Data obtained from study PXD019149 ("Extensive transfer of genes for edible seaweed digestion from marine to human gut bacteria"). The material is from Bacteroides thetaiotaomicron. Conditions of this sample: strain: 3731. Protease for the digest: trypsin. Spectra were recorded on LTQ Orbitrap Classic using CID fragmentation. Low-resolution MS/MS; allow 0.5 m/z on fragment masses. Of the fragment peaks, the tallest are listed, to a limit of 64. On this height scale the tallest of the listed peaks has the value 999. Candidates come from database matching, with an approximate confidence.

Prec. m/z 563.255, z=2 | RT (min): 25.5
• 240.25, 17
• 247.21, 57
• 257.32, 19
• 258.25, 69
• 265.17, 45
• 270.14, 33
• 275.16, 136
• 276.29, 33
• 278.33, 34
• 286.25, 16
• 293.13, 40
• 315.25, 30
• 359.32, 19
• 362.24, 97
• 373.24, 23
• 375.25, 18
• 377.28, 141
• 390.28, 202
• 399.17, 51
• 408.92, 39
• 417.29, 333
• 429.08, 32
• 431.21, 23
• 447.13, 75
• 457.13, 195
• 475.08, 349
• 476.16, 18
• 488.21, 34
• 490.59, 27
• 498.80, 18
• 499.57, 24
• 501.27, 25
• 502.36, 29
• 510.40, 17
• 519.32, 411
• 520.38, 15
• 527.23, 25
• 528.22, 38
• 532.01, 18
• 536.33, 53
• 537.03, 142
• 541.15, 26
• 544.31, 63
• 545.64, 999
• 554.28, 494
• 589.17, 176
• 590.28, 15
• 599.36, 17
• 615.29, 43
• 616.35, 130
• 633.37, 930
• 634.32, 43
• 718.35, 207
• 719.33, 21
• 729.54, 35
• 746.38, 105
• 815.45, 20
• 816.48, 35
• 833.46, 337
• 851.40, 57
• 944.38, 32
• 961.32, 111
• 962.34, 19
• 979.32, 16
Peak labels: y3 390.28, y4 519.32, y5 633.37, y6 746.38, y7 833.46, y7^2 417.29, b2 293.13, b7 851.40, y2-NH3 258.25, y3-NH3 373.24, y4-H2O 501.27, y4-NH3 502.36, y5-H2O 615.29, y5-NH3 616.35, y7-H2O 815.45, y7-NH3 816.48, b3-H2O 362.24, b5-H2O 589.17, b6-H2O 718.35, b8-H2O 961.32, a2 265.17, b2-H2O or y2 275.16, p-H2O^2 554.28, y4 M+1 520.38, y5 M+1 634.32
Proposed sequence: EYSLNEDQK
Confidence: confident, 99%
Formula: C47H72N12O20 | Monoisotopic mass: 1124.4986 Da | Bonds covered: 6 of 8